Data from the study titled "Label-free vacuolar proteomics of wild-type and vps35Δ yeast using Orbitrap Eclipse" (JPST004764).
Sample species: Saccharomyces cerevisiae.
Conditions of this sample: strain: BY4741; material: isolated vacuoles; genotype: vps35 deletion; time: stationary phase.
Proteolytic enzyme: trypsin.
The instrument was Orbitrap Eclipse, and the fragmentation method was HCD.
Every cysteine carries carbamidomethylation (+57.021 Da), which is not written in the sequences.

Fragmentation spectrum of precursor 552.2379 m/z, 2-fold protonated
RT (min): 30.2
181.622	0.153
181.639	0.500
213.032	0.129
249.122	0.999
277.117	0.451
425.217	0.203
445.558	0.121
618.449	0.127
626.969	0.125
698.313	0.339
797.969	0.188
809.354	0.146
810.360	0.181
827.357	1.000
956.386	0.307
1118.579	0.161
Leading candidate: FEESADFMK (prob. 0.99)
PTMs: none
Formula: C49H70N10O17S
Monoisotopic mass: 1102.4641 Da
Error: -2.6 ppm
Matched intensity: 67%
Cleavages seen: 4 of 8
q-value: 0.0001
Species: Saccharomyces cerevisiae
Neutral mass: 1102.461 Da
Order not fixed by the main ion series: S4-D6, F7-K9
Marked peaks: 425.217 is y3, 698.313 is y6, 827.357 is y7, 956.386 is y8, 277.117 is b2, 809.354 is y7-H2O, 249.122 is a2